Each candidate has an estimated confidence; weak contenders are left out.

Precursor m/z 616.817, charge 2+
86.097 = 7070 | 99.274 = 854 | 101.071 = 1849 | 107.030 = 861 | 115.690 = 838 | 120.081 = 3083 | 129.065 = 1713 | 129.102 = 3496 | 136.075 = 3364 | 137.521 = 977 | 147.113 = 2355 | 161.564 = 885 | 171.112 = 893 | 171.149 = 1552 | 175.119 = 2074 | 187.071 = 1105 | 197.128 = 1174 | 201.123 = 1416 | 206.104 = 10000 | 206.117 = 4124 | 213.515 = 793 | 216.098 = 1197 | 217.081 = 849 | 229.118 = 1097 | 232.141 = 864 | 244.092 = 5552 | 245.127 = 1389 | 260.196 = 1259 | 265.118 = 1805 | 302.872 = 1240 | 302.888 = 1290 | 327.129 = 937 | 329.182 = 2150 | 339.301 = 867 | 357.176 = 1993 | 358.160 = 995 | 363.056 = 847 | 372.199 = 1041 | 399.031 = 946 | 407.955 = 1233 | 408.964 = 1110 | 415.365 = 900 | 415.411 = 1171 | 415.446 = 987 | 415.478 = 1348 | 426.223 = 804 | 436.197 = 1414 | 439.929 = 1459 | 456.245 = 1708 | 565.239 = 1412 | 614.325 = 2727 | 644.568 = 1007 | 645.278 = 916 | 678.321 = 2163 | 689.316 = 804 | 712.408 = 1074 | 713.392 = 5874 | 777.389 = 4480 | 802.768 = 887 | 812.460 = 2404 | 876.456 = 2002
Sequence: GADLVVIEGM[Oxidation]GR [99%]
Molecular formula: C51H89N15O18S
Calculated monoisotopic mass: 1231.6231 Da
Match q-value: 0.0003
Neutral mass: 1231.619 Da
Stretches of unproven order: G1-A2, G9-M10
Peaks accounted for: 175.119: y1+; 232.141: y2+; 436.197: y4+; 565.239: y5+; 678.321: y6+; 777.389: y7+; 876.456: y8+; 129.065: b2+; 244.092: b3+; 357.176: b4+; 456.245: b5+; 372.199: y4-CH4SO+; 614.325: y6-CH4SO+; 713.392: y7-CH4SO+; 812.460: y8-CH4SO+; 101.071: a2+; 216.098: a3+; 329.182: a4+; 86.097: Imm-L/I

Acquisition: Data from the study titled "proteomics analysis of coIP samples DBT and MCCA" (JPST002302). The sample originates from Mus musculus. The sample: genotype: wild type; treatment: IgG control pull-down. Enzyme used for proteolysis: trypsin. Which instrument and fragmentation? Q Exactive and HCD.